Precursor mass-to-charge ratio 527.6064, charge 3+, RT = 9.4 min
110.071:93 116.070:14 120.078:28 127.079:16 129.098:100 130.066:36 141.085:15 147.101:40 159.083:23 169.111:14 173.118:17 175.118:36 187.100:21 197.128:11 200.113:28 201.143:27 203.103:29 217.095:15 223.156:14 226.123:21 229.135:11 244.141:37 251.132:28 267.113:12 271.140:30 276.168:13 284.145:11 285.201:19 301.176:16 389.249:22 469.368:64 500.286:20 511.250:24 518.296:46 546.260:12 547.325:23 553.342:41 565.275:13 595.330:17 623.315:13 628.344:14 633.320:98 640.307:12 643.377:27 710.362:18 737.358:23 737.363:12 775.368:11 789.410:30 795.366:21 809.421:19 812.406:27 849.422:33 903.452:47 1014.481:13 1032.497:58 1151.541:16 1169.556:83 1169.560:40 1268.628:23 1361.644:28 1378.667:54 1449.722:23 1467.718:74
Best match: LAQVHENGVDEITR
Chance of being right: 0.99
Calculated mass: 1579.7954 Da
Intensity explained: 44%
Cleavages seen: 12 of 13
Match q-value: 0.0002
Neutral mass: 1579.797 Da
Peak identities:
110.071  H immonium
175.118  y1
271.140  internal NGV
276.168  y2
389.249  y3
500.286  y4-H2O
518.296  y4
633.320  y5
775.368  b7-NH3
789.410  y7
849.422  b8
903.452  y8
1014.481  y9-H2O
1032.497  y9
1151.541  y10-H2O
1169.556  y10
1268.628  y11
1378.667  y12-H2O
1449.722  y13-H2O
1467.718  y13

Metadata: Proteins were cut into peptides with trypsin.